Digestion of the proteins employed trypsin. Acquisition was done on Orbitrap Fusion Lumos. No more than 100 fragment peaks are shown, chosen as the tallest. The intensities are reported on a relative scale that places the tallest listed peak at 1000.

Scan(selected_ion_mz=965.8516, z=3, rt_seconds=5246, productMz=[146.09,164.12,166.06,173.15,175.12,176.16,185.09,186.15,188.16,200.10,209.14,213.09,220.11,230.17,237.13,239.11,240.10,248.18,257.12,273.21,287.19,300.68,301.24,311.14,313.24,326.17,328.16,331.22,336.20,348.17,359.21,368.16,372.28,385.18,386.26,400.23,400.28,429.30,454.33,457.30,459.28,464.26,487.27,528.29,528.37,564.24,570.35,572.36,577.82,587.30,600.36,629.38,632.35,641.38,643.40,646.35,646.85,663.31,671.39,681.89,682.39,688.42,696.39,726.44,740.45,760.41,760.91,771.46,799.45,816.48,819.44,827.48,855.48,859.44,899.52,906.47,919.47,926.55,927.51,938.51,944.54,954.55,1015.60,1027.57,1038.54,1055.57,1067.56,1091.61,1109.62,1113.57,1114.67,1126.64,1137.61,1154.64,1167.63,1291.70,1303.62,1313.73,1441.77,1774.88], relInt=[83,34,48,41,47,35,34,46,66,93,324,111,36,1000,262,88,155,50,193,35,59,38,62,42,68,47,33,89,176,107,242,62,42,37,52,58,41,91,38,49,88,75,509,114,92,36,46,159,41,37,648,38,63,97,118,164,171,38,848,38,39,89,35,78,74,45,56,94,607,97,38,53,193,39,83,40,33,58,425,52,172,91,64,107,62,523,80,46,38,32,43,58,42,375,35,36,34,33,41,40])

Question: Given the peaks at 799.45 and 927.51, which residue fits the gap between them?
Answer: Taking the difference yields 128.06, in agreement with glutamine (Q), residue mass 128.06.

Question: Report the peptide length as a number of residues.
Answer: Number of residues: 22.

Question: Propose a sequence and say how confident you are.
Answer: (+229.16)-EQLAQQQVHVEM(+15.99)DVAK(+229.16)PDLTAA [near certain, 99%]

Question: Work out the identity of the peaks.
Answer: 185.09 internal PD-CO | 200.10 internal AQ | 209.14 internal VH-CO | 213.09 internal PD | 230.17 cleaved tag | 237.13 internal VH | 257.12 internal QQ | 326.17 internal PDL | 328.16 internal AQQ | 331.22 a1 | 336.20 internal VHV | 359.21 b1 | 385.18 internal QQQ | 429.30 internal AK(+229.16) | 459.28 a2 | 464.26 internal QVHV | 487.27 b2 | 528.37 internal VAK(+229.16) | 570.35 internal K(+229.16)PD | 572.36 a3 | 587.30 y6 | 600.36 b3 | 641.38 internal AK(+229.16)PD | 643.40 a4 | 646.35 b9^2 | 646.85 b9^2+i | 671.39 b4 | 760.41 b11^2 | 760.91 b11^2+i | 771.46 a5 | 799.45 b5 | 899.52 a6 | 926.55 y7-H2O | 927.51 b6 | 1015.60 y8 | 1027.57 a7 | 1038.54 b7-NH3 | 1055.57 b7 | 1114.67 y9 | 1126.64 a8 | 1137.61 b8-NH3 | 1154.64 b8 | 1291.70 b9 | 1441.77 y12-CH4SO

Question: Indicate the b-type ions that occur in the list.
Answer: b1, b2, b3, b4, b5, b6, b7, b8, b9 and b11.

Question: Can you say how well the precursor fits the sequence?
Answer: Error +4.0 ppm vs. calculated m/z 965.8477.

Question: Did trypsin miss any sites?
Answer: There are none.